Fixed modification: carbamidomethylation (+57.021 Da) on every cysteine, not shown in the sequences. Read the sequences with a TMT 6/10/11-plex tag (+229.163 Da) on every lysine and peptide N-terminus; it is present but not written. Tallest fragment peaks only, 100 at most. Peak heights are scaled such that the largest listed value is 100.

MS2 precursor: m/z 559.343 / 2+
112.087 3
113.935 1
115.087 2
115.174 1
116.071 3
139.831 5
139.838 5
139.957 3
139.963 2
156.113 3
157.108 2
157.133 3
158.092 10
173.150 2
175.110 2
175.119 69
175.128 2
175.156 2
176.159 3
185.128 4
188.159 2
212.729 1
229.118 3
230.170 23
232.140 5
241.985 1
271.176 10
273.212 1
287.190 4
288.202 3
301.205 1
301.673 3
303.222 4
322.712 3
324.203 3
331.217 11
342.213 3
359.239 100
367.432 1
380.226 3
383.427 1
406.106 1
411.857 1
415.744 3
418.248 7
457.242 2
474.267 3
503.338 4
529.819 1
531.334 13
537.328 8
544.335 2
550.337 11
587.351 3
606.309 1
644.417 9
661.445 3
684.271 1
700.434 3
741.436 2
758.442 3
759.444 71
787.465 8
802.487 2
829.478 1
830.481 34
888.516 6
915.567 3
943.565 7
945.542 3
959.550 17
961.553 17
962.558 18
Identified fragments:
Imm-R-NH3	112.087
y1-H2O	157.108
internal AI-CO	157.133
y1-NH3	158.092
y1	175.119
internal AI	185.128
internal LD	229.118
intact tag	230.170
y2-NH3	271.176
y2	288.202
a1	303.222
b1	331.217
y3-NH3	342.213
y3	359.239
b2	418.248
y4-NH3	457.242
y4	474.267
a3	503.338
b3	531.334
precursor-H2O²⁺	550.337
y5	587.351
b4	644.417
y6	700.434
b5-H2O	741.436
b5	759.444
y7	787.465
a6	802.487
b6	830.481
a7	915.567
b7	943.565
Plausible peptides:
1) TSLLDAIR 99%
Modified residues: only the fixed ones; Calculated mass: 1116.6706 Da; Share of listed intensity explained: 74%; Backbone bonds with an ion: 7 of 7; Source protein: Translation initiation factor IF-2 (infB, A0A6P1ZGM7); Residues: 491-498; Organism: Oceanidesulfovibrio marinus; Precursor neutral mass: 1116.671 Da; Order not shown by the fragments: none

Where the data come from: Source species: Oceanidesulfovibrio marinus. Experimental condition: run type: fraction series; strain: CS1; material: cells. Protein digestion was performed with trypsin. Tandem mass spectra were obtained on Q Exactive Plus by means of HCD fragmentation.